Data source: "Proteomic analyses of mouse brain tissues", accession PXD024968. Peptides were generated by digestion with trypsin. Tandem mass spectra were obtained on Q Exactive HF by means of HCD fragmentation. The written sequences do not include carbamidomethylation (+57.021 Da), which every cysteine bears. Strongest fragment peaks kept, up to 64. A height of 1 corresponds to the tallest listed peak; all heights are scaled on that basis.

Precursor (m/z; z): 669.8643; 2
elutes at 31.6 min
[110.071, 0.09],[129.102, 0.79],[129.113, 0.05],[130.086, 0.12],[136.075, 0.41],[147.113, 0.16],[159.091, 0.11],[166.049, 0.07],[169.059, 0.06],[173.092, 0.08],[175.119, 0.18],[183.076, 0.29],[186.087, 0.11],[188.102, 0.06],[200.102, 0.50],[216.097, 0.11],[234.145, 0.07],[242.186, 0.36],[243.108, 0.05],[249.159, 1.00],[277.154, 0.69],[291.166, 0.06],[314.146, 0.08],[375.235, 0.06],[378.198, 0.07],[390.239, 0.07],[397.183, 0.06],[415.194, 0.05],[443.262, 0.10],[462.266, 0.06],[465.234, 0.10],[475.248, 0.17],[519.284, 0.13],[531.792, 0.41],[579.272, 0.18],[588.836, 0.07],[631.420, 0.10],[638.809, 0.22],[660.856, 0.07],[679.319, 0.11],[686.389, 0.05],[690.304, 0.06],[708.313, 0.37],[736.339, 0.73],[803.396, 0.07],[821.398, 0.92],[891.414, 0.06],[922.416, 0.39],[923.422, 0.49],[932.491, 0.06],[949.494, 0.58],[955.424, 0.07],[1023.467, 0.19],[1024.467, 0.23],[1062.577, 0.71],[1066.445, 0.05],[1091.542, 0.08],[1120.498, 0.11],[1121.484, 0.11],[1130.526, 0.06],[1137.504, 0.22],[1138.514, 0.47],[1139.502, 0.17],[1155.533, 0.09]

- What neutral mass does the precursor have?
  The m/z less the proton mass (1.00728), all multiplied by 2, is 1337.714 Da.

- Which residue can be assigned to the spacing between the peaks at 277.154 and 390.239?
  Spacing 113.085 -> leucine or isoleucine (L/I), residue mass 113.084.

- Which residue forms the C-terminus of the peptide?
  It is lysine (K).

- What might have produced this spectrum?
  YILKLENSSGSK
Confidence: 99%
Runners-up: none

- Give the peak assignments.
  y1 +K at 147.113, y2 +S at 234.145, y3 +G at 291.166, y4 +S at 378.198, y5 +S at 465.234, y6 +N at 579.272, y7 +E at 708.313, y8 +L at 821.398, y9 +K at 949.494, y9²⁺ at 475.248, y10 +L at 1062.577, y10²⁺ at 531.792, b2 +YI at 277.154, b3 +L at 390.239, b5 +KL at 631.420, y1-H2O at 129.102, y1-NH3 at 130.086, y7-H2O at 690.304, y8-H2O at 803.396, a2 at 249.159, parent-H2O²⁺ at 660.856, internal LK at 242.186, immonium Y at 136.075
Probably mixed in: AQNTWGCGSSLR, charge 2, m/z 668.81; its peaks: y1 at 175.119, b2 at 200.102, b3 at 314.146, y3 at 375.235, b4 at 415.194, y4 at 462.266, y5 at 519.284, y6 at 679.319, y7 at 736.339, y8 at 922.416, y9 at 1023.467, y10 at 1137.504